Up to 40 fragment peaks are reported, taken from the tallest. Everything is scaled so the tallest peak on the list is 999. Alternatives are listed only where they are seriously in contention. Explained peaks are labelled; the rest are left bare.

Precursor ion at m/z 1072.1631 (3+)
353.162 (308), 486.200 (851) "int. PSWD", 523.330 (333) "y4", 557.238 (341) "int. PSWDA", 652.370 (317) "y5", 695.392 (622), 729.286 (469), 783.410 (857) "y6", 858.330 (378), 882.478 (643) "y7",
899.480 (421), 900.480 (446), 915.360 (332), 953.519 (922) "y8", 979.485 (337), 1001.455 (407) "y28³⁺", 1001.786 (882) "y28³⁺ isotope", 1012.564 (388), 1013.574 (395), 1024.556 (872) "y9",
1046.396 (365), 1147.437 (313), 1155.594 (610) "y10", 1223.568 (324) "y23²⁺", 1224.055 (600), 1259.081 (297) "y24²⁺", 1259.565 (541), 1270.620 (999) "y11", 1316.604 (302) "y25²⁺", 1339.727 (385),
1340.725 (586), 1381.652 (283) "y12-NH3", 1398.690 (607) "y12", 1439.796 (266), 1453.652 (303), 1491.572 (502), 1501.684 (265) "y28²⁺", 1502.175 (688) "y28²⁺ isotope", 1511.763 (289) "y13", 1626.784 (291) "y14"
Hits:
- LVPSWDAGDEGMTGATDLQDMAAVMEFTKK (almost certain)
Modified residues: none | Error: +0.2 ppm | Bonds covered: 15 of 29 | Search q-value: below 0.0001 | Residues the ladder does not order: L1-V2, P3-W5, G8-T16, F27-K30
Probable second peptide in the scan: SDYPNQVNNVLGFPYIFR/2 at m/z 1072.03, with 695.392 y5, 899.480 y7, 1012.564 y8, 1339.727 y11

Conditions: Proteins were subjected to digestion with trypsin. MS/MS acquired on Q Exactive.